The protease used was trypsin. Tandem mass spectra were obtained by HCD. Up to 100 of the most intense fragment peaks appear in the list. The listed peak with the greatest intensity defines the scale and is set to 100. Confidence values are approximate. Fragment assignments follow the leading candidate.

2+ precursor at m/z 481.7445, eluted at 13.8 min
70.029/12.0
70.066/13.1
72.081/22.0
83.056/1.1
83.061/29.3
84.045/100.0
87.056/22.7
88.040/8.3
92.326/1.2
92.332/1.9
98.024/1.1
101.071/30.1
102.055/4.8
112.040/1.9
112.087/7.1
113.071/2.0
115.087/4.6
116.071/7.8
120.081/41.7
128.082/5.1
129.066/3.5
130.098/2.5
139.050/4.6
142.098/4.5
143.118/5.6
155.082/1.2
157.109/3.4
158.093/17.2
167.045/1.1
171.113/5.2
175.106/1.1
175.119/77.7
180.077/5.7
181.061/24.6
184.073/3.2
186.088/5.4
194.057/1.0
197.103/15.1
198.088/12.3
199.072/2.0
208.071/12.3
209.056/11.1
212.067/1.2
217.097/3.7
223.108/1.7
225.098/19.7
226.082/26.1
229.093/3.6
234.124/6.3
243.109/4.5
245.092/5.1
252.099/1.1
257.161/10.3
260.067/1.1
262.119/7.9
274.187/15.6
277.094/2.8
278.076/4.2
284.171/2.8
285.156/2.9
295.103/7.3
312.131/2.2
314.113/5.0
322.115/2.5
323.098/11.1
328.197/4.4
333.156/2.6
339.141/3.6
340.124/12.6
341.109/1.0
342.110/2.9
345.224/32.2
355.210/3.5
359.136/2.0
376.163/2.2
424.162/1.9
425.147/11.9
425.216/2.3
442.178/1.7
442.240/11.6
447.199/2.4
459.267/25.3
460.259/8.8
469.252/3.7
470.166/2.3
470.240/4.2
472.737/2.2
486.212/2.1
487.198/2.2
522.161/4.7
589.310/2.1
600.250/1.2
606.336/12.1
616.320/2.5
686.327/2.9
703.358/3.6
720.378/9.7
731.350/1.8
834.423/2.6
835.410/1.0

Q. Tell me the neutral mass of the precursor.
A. 961.474 Da, the result of (m/z minus 1.00728) times 2.

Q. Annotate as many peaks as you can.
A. y1 = 175.119, y2 = 274.187, y3 = 345.224, y4 = 459.267, y5 = 606.336, y6 = 720.378, y7 = 834.423, b2 = 243.109, y1-H2O = 157.109, y1-NH3 = 158.093, y2-NH3 = 257.161, y3-NH3 = 328.197, y4-NH3 = 442.240, y5-NH3 = 589.310, y6-NH3 = 703.358, b2-H2O = 225.098, b2-NH3 = 226.082, b3-H2O = 339.141, b3-NH3 = 340.124, b4-H2O = 486.212, b4-NH3 = 487.198, b5-H2O = 600.250, a1 = 101.071, p-H2O++ = 472.737, int(AV-CO) = 143.118, int(AV) = 171.113, int(NA) = 186.088, int(NN) = 229.093, int(NF-CO) = 234.124, int(NF) = 262.119, int(NAV) = 285.156, int(FNA) = 333.156, int(NNF) = 376.163, int(NFNA) = 447.199, V immonium = 72.081, Q-NH3 immonium = 84.045, N immonium = 87.056, R-NH3 immonium = 112.087, F immonium = 120.081

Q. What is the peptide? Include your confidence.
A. QNNFNAVR (0.99)